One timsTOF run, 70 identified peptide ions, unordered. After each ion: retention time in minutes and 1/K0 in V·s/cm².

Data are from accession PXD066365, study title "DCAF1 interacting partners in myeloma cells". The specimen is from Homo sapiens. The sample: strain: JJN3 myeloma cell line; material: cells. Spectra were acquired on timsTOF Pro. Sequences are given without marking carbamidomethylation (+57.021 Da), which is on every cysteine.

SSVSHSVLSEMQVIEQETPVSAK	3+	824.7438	93.0	0.929
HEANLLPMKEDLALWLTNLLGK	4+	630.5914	113.3	0.910
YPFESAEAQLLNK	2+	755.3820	86.7	1.013
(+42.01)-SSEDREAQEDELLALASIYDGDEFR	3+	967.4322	110.9	1.166
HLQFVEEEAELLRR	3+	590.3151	80.3	0.889
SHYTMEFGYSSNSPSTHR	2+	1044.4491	109.2	1.285
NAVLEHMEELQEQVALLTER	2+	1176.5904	107.3	1.264
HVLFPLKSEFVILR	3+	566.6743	91.2	0.888
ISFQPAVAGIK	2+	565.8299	72.2	0.875
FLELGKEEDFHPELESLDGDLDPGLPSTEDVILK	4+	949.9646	106.5	1.135
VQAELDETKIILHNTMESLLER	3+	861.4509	103.7	0.992
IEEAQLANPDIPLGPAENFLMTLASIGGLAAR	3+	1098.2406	119.1	1.199
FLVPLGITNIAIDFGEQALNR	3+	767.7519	118.4	1.002
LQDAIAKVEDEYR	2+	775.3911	64.3	1.044
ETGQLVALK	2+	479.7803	45.4	0.809
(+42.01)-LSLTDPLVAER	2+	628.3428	65.8	0.937
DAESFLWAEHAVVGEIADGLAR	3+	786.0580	112.5	1.038
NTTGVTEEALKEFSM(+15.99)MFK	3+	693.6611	105.7	0.850
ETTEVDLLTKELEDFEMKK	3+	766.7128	102.3	0.968
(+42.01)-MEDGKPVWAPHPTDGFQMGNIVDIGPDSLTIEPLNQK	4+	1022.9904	109.3	1.114
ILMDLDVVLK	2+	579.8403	98.6	0.891
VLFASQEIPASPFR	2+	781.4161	92.5	1.024
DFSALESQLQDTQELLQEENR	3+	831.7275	107.2	1.025
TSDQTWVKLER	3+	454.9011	52.4	0.772
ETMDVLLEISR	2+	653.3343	92.7	0.938
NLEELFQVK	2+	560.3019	74.6	0.881
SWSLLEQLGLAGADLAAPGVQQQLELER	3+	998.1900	114.8	1.052
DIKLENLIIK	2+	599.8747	85.4	0.933
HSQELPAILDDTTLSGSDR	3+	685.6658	82.0	0.841
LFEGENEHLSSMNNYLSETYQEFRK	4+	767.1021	94.1	0.958
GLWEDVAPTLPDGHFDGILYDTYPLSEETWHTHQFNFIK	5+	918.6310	109.6	1.042
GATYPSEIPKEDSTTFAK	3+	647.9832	61.0	0.860
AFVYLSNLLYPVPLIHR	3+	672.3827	108.4	0.935
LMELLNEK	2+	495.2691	65.0	0.820
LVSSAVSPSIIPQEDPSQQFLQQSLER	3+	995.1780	99.5	1.019
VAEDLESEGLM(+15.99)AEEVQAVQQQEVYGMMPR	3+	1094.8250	100.3	1.067
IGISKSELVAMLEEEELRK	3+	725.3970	92.0	0.977
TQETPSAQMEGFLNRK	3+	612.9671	67.4	0.880
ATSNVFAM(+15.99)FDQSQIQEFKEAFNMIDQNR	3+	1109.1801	111.0	1.070
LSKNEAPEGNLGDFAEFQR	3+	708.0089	74.8	0.868
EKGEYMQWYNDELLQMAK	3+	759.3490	95.7	0.892
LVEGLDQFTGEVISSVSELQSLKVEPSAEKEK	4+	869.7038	109.4	1.029
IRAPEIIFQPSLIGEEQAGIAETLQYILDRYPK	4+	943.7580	117.5	1.113
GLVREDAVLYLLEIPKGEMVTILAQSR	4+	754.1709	112.9	1.010
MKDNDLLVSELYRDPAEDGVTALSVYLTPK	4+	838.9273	107.6	1.052
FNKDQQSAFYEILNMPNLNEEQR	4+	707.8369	99.0	0.926
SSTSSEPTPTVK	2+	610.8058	33.0	0.883
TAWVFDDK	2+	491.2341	65.0	0.809
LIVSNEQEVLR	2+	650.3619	62.7	0.919
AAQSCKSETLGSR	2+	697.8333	41.1	0.998
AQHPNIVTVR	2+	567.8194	36.2	0.883
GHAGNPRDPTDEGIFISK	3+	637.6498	50.2	0.825
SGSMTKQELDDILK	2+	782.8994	65.4	1.033
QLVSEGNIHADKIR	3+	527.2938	44.4	0.833
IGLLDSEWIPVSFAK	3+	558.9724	64.7	0.845
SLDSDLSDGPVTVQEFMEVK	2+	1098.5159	102.8	1.213
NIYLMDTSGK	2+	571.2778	60.1	0.850
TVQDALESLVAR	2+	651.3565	91.8	0.936
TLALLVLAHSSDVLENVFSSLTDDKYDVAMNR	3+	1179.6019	118.1	1.215
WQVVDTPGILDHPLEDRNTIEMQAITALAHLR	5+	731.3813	108.8	0.989
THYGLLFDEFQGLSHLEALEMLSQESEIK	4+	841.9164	112.5	1.042
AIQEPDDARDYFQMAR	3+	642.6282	74.5	0.830
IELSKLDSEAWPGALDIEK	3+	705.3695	92.7	0.943
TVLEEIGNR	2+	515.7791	54.1	0.827
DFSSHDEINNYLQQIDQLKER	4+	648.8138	93.1	0.868
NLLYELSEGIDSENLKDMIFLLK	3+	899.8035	116.3	1.100
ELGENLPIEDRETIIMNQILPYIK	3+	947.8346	109.6	0.984
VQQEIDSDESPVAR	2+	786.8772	92.1	1.045
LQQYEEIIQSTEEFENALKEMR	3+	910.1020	110.2	1.109
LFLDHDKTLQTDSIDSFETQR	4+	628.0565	82.5	0.866